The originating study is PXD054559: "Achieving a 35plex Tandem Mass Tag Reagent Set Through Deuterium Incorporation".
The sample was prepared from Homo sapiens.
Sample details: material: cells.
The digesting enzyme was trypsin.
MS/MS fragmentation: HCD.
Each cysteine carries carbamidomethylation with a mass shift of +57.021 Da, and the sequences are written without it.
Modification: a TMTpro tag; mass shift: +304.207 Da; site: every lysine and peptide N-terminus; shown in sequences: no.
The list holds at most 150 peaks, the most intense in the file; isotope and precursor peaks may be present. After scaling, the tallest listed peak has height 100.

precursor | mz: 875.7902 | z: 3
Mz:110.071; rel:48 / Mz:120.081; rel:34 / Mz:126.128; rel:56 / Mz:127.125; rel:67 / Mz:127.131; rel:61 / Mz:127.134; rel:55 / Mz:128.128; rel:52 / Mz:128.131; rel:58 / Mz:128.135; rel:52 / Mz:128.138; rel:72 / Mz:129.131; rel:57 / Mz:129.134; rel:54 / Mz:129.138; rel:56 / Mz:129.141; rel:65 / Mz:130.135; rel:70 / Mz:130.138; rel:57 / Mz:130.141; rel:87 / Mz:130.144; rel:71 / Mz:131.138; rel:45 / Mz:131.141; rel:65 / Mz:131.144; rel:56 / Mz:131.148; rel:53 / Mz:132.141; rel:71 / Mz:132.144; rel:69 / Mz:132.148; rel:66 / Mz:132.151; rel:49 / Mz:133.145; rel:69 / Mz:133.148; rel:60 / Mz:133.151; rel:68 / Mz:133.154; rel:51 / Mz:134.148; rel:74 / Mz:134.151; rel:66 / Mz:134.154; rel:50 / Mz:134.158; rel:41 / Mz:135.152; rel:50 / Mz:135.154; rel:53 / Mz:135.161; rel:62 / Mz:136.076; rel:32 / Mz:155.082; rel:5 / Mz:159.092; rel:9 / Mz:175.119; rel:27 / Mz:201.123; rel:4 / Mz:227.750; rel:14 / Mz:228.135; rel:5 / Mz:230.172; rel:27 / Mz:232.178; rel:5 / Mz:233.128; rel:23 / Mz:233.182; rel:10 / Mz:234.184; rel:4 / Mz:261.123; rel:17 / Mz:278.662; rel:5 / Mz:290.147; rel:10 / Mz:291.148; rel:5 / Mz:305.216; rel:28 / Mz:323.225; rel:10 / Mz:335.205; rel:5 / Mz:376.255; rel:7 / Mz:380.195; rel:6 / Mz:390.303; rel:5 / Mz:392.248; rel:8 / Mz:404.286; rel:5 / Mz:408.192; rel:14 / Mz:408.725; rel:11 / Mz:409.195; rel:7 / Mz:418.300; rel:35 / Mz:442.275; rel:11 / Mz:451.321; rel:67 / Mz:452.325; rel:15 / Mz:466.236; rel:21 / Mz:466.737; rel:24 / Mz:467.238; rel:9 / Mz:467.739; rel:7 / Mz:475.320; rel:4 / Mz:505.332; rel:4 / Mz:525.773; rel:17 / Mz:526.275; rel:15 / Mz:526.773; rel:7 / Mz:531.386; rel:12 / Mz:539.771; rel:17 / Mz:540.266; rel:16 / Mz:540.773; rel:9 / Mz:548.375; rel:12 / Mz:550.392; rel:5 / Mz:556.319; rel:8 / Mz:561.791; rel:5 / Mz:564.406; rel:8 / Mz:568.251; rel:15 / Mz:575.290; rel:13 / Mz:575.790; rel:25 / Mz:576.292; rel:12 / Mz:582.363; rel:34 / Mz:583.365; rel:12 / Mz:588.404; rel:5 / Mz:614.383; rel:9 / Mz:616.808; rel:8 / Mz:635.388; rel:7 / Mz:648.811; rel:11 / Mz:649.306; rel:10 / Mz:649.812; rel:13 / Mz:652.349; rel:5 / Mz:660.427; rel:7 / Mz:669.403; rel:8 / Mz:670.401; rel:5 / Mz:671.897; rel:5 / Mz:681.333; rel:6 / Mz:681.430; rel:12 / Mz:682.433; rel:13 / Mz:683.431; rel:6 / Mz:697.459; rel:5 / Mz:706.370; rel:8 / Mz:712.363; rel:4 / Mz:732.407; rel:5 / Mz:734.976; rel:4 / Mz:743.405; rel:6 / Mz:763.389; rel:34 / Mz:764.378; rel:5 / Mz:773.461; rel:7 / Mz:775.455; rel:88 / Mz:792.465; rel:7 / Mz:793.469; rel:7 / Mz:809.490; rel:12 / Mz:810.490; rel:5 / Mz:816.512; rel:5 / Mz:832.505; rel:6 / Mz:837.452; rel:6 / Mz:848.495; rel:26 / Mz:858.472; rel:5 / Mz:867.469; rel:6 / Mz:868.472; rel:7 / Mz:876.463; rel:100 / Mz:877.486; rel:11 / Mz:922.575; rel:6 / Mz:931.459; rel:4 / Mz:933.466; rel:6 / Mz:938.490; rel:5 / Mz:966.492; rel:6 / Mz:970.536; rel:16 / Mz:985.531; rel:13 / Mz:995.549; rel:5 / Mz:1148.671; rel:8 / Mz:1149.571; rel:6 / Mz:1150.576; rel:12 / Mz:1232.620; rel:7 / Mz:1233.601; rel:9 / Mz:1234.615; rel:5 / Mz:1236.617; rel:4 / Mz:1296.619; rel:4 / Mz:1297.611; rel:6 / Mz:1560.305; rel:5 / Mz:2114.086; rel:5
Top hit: HNIM[Oxidation]DFAM[Oxidation]PYFIQVMK (0.99)
Chemical formula: C108[13C]14H187N23[15N]4O30S3
Protein: Clathrin heavy chain 1 (CLTC, Q00610)
Residues: 1589-1604
Taxon: Homo sapiens
Peak assignments: reporter ion (130.14), reporter ion (134.15), reporter ion (128.14), reporter ion (132.14), reporter ion (130.14), reporter ion (130.14), reporter ion (133.15), reporter ion (132.14), reporter ion (133.15), y1 (451.32), reporter ion (127.13), reporter ion (134.15), reporter ion (132.15), reporter ion (129.14), reporter ion (131.14), reporter ion (135.16), reporter ion (127.13), reporter ion (133.15), reporter ion (128.13), reporter ion (130.14), reporter ion (129.13), reporter ion (129.14), reporter ion (126.13), reporter ion (131.14), reporter ion (127.13), reporter ion (129.13), reporter ion (131.15), reporter ion (135.15), reporter ion (128.14), reporter ion (128.13), reporter ion (133.15), reporter ion (135.15), reporter ion (134.15), reporter ion (132.15), imm H (110.07), reporter ion (131.14), reporter ion (134.16), imm F (120.08), y2 (582.36), imm Y (136.08), intact tag (305.22), b5^2 M+1 (466.74), b5^2 (466.24), b6^2 (539.77), y1 M+1 (452.33), int PYF (408.19), b7^2 (575.29), y3 (681.43), y2 M+1 (583.37), y4 (809.49), b8^2 (648.81), b1 (442.28), b4^2 (408.73), b5^2 M+2 (467.24), b3 (669.40), b2 (556.32), y4-NH3 M+1 (793.47), b5^2 M+3 (467.74), y4-NH3 (792.47), int PYF M+1 (409.20), b5-CH4SO M+1 (868.47), b5-CH4SO (867.47), b7 (1149.57), b8 M+1 (1297.61), y5 (922.58), y4 M+1 (810.49), b2^2 (278.66), b3 M+1 (670.40), b3^2 (335.21), b5 (931.46), b8 (1296.62)